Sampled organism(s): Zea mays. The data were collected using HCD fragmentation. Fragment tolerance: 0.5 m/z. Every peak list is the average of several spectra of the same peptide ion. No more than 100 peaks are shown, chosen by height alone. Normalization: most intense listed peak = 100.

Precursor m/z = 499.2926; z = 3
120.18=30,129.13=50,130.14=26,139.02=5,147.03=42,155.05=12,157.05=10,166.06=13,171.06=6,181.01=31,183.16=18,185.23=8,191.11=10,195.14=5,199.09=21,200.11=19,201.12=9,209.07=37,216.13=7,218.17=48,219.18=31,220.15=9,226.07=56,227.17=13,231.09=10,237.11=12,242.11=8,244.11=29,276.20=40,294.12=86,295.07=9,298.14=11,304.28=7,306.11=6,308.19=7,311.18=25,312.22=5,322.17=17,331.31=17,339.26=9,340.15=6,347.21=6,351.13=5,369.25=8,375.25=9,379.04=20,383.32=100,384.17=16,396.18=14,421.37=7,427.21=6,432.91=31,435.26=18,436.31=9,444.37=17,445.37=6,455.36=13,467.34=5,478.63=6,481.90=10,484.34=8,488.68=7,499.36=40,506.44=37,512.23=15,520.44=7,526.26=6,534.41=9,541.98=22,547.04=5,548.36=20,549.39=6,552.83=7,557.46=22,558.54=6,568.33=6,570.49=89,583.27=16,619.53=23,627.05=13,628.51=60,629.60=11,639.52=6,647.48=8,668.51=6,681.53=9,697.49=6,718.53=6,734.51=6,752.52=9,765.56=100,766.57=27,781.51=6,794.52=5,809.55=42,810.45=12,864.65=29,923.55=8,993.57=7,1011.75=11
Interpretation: ENIGAFVHALLLAK, 99%
Modifications: none; Chemical formula: C70H114N18O18; Bond coverage: 12 of 13; Stretches of unproven order: E1-N2
What each peak is: 147.03: y1, 218.17: y2, 331.31: y3, 444.37: y4, 557.46: y5, 628.51: y6, 765.56: y7, 383.32: y7^2, 864.65: y8, 432.91: y8^2, 1011.75: y9, 506.44: y9^2, 541.98: y10^2, 570.49: y11^2, 627.05: y12^2, 244.11: b2, 583.27: b11^2, 129.13: y1-18, 339.26: b3-18, 467.34: b5-18, 216.13: a2, 120.18: immonium F, 445.37: y4 isotope, 558.54: y5 isotope, 629.60: y6 isotope, 766.57: y7 isotope